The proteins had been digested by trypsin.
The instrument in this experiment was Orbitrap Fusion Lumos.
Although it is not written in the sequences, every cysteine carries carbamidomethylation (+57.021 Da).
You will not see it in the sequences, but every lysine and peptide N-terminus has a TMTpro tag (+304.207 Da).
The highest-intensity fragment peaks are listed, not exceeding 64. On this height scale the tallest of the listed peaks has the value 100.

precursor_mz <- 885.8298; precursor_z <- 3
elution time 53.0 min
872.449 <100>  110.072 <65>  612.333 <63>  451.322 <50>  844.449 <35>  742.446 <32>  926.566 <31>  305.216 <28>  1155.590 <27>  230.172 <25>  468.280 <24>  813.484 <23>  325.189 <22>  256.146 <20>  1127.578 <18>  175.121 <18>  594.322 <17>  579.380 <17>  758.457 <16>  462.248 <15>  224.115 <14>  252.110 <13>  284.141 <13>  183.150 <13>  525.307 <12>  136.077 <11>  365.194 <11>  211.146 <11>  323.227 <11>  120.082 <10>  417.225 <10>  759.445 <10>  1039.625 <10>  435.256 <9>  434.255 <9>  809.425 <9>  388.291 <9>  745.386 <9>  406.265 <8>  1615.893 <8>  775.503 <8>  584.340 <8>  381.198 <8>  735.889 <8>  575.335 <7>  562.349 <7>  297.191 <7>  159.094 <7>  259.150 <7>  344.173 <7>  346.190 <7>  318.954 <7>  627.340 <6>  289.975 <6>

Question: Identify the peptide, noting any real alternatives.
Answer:
1. YGSPYPWPLNHILAYQK (almost certain)

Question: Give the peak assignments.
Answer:
872.449  b_5
110.072  immonium H
612.333  b_3
451.322  y_1
742.446  y_3
926.566  y_5
305.216  tag ion
1155.590  b_7
468.280  b_1
813.484  y_4
325.189  int(PLN)
256.146  int(PW-CO)
594.322  b_3-H2O
579.380  y_2
462.248  int(PLNH)
224.115  int(NH-CO)
252.110  int(NH)
284.141  int(PW)
183.150  int(PL-CO)
525.307  b_2
136.077  immonium Y
365.194  int(LNH)
211.146  int(PL)
745.386  int(PWPLNH)
584.340  a_3
575.335  int(PLNHI)
562.349  y_2-NH3
159.094  immonium W

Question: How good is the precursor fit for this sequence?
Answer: The calculated m/z comes out at 885.8242, for an error of +6.4 ppm.

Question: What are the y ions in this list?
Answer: y1, y2, y3, y4 and y5.

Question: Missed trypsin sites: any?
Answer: There are none.